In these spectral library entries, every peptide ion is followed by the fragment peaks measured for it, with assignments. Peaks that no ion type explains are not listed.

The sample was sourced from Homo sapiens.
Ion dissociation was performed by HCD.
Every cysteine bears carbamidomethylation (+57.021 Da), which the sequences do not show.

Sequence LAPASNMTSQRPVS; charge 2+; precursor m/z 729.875
101.071:198 imm(Q)
157.134:323 a2
185.128:179 b2
238.118:68 internal PAS-H2O
240.135:63 internal APA
256.129:407 internal PAS
282.181:83 b3
302.171:196 y3
370.172:260 internal PASN
458.273:185 y4
501.211:86 internal PASNM
586.328:83 y5
637.810:188 y12(2+)
673.365:556 y6
774.409:967 y7
905.451:467 y8
1019.490:407 y9
1106.524:999 y10
1177.563:492 y11
1274.619:314 y12
Posterior probability: 0.99

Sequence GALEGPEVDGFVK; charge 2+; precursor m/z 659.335
120.081:79 imm(F)
129.066:34 b2
129.102:52 y1-H2O
130.086:30 y1-NH3
147.112:71 y1
155.081:21 internal GP
157.133:22 internal AL-CO
185.127:21 internal AL
187.071:24 internal EG
214.154:21 a3
215.138:99 internal LE-CO
227.102:63 internal PE
242.149:319 b3
243.133:214 internal LE
246.180:48 y2
284.122:39 internal EGP
300.154:66 internal LEG
308.158:20 internal PEV-H2O
320.123:31 internal DGF
326.170:59 internal PEV
343.197:63 a4
371.191:61 b4
383.192:43 internal GPEV
393.248:25 y3
400.216:39 a5
419.190:21 internal VDGF
428.211:25 b5
436.727:32 y8-H2O(2+)
441.196:41 internal PEVD
445.733:131 y8(2+)
450.269:247 y4
474.243:49 y9(2+)
498.216:31 internal PEVDG
565.296:224 y5
645.285:34 internal PEVDGF
650.328:30 p-H2O(2+)
664.365:157 y6
775.394:32 y7-H2O
793.403:52 y7
890.458:472 y8
929.469:22 y9-H2O
947.479:999 y9
1058.510:123 y10-H2O
1076.522:289 y10
1189.606:23 y11
Posterior probability: 0.99

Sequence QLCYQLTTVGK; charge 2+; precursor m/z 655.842
129.102:100 y1-H2O
130.086:37 y1-NH3
133.043:749 imm(C(cam))
136.076:271 imm(Y)
147.113:91 y1
186.124:76 y2-H2O
187.107:32 y2-NH3
201.123:22 internal TV
204.134:599 y2
225.123:100 b2-NH3
242.150:66 b2
292.129:109 internal YQ
296.106:147 internal CY-CO
303.202:178 y3
324.101:54 internal CY
385.153:999 b3-NH3
404.250:265 y4
405.211:19 internal YQL
452.159:124 internal CYQ
455.257:25 y8(2+)
487.285:20 y5-H2O
505.298:377 y5
526.265:30 y9-H2O(2+)
526.759:52 y9-NH3(2+)
535.271:62 y9(2+)
548.217:138 b4-NH3
565.243:53 b4
618.381:474 y6
676.276:112 b5-NH3
728.431:50 y7-H2O
729.415:150 y7-NH3
746.440:376 y7
789.359:147 b6-NH3
890.400:25 b7-NH3
892.474:25 y8-NH3
909.503:361 y8
1069.538:34 y9
Posterior probability: 0.99